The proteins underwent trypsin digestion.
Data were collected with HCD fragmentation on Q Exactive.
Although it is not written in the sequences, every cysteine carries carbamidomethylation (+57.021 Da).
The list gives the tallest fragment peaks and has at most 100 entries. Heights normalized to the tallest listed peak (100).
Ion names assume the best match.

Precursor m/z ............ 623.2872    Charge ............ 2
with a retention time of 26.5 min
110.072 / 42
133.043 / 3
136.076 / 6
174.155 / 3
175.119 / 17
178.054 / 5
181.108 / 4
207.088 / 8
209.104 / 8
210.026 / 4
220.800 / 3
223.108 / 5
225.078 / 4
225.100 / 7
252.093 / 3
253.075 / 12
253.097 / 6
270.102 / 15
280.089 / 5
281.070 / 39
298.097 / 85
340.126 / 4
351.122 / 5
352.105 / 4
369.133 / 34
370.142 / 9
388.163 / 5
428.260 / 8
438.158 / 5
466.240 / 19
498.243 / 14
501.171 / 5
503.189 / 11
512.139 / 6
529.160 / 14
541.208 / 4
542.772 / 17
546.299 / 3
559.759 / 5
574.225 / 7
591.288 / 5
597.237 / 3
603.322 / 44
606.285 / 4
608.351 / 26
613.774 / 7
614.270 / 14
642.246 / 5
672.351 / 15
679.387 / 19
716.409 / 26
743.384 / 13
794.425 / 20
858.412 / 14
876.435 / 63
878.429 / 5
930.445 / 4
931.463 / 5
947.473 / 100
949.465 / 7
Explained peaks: y1 +R = 175.119 | y4 +PVG = 428.260 | y6 +PM[Oxidation] = 672.351 | y7 +A = 743.384 | y8 +D = 858.412 | y9++ +H = 498.243 | b3 +YSH = 388.163 | b4 +D = 503.189 | b5 +A = 574.225 | y6-CH4SO = 608.351 | y7-CH4SO = 679.387 | y9-CH4SO++ = 466.240 | a2 = 223.108 | precursor-CH4SO++ = 591.288 | immonium H = 110.072 | immonium Y = 136.076
First choice: YSHDAPM[Oxidation]PVGR - high, 95%
PTMs: oxidation on M7 | Calculated mass: 1244.5608 Da | Error: -0.8 ppm | Backbone bonds with an ion: 6 of 10 | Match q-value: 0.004 | Measured neutral mass: 1244.560 Da | Stretches of unproven order: Y1-S2, P6-M7, P8-G10
Probably mixed in: CHACIGGTNVR/2 at m/z 622.78, with b2 = 298.097 | b3 = 369.133 | y5 = 546.299 | y6 = 603.322 | b5 = 642.246 | y7 = 716.409 | y8 = 876.435 | y9 = 947.473